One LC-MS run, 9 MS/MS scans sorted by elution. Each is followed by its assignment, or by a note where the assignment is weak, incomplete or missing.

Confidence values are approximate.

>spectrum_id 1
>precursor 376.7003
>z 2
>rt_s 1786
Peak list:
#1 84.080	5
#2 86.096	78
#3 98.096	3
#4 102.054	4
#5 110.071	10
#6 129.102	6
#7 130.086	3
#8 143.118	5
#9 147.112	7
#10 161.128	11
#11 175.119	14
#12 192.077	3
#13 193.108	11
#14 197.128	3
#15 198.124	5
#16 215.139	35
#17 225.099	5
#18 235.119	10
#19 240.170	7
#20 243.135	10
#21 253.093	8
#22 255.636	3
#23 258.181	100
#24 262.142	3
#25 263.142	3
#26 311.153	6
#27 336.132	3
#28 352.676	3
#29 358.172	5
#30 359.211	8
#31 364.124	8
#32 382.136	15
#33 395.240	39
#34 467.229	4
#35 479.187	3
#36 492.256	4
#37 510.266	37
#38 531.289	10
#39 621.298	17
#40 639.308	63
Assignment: no reliable match

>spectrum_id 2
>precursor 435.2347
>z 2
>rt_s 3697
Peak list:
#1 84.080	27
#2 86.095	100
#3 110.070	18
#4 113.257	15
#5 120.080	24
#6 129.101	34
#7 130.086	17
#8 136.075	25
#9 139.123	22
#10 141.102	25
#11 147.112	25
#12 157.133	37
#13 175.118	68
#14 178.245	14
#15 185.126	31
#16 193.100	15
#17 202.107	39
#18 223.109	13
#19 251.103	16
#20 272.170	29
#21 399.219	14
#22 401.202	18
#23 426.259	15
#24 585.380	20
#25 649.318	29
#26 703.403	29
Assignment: unknown

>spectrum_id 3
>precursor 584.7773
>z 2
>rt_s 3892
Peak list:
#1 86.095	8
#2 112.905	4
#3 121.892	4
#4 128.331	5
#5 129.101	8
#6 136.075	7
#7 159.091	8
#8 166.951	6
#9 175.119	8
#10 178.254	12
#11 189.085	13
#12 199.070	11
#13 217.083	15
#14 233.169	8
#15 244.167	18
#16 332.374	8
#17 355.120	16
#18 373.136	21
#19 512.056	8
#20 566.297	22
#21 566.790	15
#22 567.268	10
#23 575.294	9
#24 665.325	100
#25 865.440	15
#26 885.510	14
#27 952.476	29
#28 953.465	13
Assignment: DTSSLPEYTR, 90%
Modified residues: none
Labelled peaks: 86.095 is imm(L/I), 136.075 is imm(Y), 175.119 is y1, 189.085 is a2, 199.070 is b2-H2O, 217.083 is b2, 373.136 is b4-H2O, 665.325 is y5, 865.440 is y7, 952.476 is y8

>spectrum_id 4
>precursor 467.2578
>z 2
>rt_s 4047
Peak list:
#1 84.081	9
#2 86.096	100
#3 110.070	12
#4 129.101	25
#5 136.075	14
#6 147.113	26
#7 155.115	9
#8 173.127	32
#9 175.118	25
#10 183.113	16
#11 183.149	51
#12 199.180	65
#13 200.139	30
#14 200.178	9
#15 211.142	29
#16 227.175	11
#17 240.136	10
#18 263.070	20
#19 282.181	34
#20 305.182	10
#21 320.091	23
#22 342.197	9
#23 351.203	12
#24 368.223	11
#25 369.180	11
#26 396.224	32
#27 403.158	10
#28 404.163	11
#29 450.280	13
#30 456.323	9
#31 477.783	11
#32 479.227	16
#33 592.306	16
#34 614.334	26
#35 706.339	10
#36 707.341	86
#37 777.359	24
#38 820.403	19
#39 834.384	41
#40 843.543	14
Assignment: IIDIC[+71.0371]ASK, 90%
Labelled peaks: 84.081 is imm(K-NH3), 86.096 is imm(L/I), 129.101 is y1-H2O, 147.113 is y1, 199.180 is a2, 227.175 is b2, 305.182 is y3, 342.197 is b3, 479.227 is y4, 592.306 is y5, 707.341 is y6

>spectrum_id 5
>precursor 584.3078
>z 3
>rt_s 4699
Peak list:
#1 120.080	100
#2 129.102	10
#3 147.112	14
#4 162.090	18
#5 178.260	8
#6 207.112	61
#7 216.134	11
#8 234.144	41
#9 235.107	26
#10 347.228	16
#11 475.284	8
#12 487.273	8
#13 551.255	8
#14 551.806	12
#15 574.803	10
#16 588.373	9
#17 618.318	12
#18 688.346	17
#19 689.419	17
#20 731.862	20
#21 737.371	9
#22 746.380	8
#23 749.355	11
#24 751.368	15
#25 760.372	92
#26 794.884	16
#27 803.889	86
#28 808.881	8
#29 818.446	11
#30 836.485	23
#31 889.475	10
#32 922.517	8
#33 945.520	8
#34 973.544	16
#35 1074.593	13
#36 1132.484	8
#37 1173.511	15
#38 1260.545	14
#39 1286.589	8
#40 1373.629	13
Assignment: HVNEPTAIASLQDTVR, 65%; alternatively anything else, 35%
Labelled peaks: 618.318 is y5, 749.355 is b7, 818.446 is y7, 889.475 is y8

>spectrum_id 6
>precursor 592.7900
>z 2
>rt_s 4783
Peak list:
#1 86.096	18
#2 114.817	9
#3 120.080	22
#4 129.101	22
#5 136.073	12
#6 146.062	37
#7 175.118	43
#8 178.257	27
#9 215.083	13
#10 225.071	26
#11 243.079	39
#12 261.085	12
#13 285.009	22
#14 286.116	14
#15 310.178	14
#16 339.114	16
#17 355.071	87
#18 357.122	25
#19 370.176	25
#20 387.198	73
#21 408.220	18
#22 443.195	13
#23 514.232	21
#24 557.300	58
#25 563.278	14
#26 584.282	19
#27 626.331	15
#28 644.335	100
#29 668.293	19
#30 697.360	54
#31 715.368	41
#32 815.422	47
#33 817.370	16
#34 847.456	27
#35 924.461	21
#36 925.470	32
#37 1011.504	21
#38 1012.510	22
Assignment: unknown

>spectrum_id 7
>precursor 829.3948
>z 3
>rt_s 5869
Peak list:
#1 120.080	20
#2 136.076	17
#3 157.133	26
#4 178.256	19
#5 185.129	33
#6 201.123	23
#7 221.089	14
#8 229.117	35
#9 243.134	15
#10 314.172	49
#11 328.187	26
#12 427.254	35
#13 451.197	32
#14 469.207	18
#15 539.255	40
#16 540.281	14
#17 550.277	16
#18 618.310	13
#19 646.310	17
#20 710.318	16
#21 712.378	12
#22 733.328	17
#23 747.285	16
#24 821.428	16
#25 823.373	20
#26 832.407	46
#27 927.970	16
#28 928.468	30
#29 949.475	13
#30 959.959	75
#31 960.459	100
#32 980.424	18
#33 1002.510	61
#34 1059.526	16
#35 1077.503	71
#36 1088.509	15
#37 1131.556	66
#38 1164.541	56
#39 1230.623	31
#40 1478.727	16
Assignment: YGFTVPENQYDIVHLGPDFM[Oxidation]K, 90%
Modified residues: oxidation on M20
Labelled peaks: 120.080 is imm(F), 136.076 is imm(Y), 221.089 is b2, 328.187 is internal DIV, 451.197 is b4-H2O, 469.207 is b4, 710.318 is y6, 823.373 is b14-H2O^2+, 959.959 is y16^2+, 960.459 is y8, 1059.526 is y9, 1088.509 is b19-NH3^2+

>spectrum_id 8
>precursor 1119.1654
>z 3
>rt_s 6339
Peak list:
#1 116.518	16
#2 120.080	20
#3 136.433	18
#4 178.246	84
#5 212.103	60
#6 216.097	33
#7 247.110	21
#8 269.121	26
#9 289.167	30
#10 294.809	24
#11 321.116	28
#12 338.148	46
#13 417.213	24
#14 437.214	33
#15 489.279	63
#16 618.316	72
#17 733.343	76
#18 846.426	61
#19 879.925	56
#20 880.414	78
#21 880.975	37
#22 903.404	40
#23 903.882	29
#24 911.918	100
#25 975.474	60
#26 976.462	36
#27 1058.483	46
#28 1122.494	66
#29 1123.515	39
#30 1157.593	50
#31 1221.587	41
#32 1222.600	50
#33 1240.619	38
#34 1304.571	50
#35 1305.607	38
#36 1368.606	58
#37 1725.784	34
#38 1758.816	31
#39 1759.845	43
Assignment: WTYEEFESFTNVPNGSVM[Oxidation]VM[Oxidation]ELDESINR, 90%
Modified residues: oxidation on M18 and oxidation on M20
Labelled peaks: 120.080 is imm(F), 212.103 is internal PN, 216.097 is internal TN, 247.110 is internal VM[Oxidation], 289.167 is y2, 489.279 is y4, 618.316 is y5, 733.343 is y6, 846.426 is y7, 903.404 is y16-NH3^2+, 911.918 is y16^2+, 975.474 is y8, 1122.494 is y9, 1221.587 is y10, 1222.600 is y10 M+1, 1368.606 is y11, 1725.784 is y15

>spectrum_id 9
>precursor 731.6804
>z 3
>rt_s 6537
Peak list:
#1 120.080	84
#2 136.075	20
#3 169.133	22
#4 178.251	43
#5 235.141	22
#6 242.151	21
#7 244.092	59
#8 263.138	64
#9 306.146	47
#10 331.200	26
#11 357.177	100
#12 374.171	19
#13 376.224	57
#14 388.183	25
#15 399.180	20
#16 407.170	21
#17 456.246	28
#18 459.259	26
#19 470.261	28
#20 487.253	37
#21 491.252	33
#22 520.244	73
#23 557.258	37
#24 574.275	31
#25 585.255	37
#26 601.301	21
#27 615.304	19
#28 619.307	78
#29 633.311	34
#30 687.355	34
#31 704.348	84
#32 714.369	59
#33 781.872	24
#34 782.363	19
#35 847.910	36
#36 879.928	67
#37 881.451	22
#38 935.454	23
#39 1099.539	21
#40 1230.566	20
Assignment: TGFEPVFNAMWNALM[Oxidation]HSPK, 90%
Modified residues: oxidation on M15
Labelled peaks: 120.080 is imm(F), 306.146 is b3, 331.200 is y3, 374.171 is internal FEP, 615.304 is y5, 781.872 is y13^2+, 879.928 is y15^2+, 935.454 is y16-H2O^2+, 1099.539 is y9, 1230.566 is y10

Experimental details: The peptides result from digestion with trypsin. Precursors were fragmented using HCD.